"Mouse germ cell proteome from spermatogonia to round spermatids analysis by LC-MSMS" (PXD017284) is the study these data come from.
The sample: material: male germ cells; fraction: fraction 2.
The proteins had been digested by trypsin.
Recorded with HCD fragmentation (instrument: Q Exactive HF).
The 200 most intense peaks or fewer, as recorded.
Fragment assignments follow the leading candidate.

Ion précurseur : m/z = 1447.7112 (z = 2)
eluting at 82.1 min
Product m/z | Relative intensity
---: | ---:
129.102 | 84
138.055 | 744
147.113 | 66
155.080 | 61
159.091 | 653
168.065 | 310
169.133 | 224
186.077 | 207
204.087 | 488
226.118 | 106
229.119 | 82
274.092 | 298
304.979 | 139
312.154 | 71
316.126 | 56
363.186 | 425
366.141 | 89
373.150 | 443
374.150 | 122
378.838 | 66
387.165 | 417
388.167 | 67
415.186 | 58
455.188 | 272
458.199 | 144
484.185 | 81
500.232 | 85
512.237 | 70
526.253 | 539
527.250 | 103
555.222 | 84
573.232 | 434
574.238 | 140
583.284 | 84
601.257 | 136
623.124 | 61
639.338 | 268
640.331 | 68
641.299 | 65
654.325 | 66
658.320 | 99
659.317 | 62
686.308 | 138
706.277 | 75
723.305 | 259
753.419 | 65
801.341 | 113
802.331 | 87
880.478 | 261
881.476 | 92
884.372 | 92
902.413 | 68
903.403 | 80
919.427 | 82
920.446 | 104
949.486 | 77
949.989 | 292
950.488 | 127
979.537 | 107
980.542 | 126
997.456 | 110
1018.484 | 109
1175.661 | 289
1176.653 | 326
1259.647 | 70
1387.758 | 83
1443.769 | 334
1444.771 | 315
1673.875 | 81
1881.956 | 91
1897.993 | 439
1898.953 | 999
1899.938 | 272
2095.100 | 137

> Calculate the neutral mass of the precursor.
2893.408 Da, from (m/z − 1.00728) × 2.

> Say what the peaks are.
y1+ +K 147.113, y3+ +SE 363.186, y4+ +Y 526.253, y5+ +I 639.338, y7+ +QI 880.478, y8+ +V 979.537, y10+ +PV 1175.661, y13+ +GPN 1443.769, y17+ 1897.993, y17++ 949.486, b3+ +AEW 387.165, b4+ +A 458.199, b5+ +D 573.232, b6+ +I 686.308, b7+ +D 801.341, b9+ +PV 997.456, y1-H2O+ 129.102, b5-H2O+ 555.222, a6+ 658.320, int. DPV 312.154, int. WAD 373.150, int. PQND 455.188, W immonium 159.091, int. WAD M+1 374.150, b3+ M+1 388.167, b5+ M+1 574.238, a6+ M+1 659.317, y7+ M+1 881.476, y8+ M+1 980.542, y13+ M+1 1444.771

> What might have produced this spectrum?
1. AEWADIDPVPQNDGPNPVVQIIYSEK (prob. 99%)

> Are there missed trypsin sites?
Zero.

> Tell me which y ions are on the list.
y1, y3, y4, y5, y7, y8, y10, y13 and y17.

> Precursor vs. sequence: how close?
Against the calculated m/z of 1447.7140, the error is -1.9 ppm.